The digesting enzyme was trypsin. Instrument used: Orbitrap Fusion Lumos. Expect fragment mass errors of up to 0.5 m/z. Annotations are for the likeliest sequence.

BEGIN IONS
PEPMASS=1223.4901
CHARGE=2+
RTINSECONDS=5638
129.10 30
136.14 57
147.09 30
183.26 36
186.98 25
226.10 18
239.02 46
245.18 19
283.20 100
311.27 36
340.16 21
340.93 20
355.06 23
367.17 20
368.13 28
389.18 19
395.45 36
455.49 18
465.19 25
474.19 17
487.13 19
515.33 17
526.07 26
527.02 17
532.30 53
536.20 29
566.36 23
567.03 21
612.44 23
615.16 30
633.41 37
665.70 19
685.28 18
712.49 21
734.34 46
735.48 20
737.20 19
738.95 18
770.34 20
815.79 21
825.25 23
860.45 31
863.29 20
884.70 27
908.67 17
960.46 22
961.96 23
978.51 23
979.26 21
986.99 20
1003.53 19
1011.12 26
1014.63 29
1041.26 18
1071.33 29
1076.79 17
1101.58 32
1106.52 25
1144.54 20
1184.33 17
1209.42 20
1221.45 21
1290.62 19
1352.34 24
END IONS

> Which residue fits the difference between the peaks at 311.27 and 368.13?
The peaks are 56.86 apart, matching glycine (G) with residue mass 57.02.

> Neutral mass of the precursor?
Neutral mass = 2 × (m/z − 1.00728) = 2444.966 Da.

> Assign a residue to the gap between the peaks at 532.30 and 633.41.
The distance between the peaks is 101.11, which fits the residue mass of threonine (T), 101.05.

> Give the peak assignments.
147.09 y1 +K, 532.30 y4 +HTF, 633.41 y5 +T, 734.34 y6 +T, 978.51 y8 +DE, 1106.52 y9 +Q, 1221.45 y10 +D, 825.25 y13^2 +NFS(ph), 311.27 b2 +FY, 368.13 b3 +G, 129.10 y1-18, 515.33 y4-17, 960.46 y8-18, 1290.62 y11-98, 1101.58 b19-98^2, 283.20 a2, 340.16 a3, 136.14 immonium Y, 735.48 y6+i

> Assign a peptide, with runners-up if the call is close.
FYGEDANNFS(ph)DQDETTHTFK, probability 0.99

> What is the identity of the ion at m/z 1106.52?
Assignment for m/z 1106.52: y9, i.e. the last 9 residues (QDETTHTFK), charge 1+.

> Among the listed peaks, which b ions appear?
b2 and b3.

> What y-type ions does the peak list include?
y1, y4, y5, y6, y8, y9, y10 and y13.

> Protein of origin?
RNA polymerase-associated protein LEO1 (LEO1, P38439), residues 123 to 142.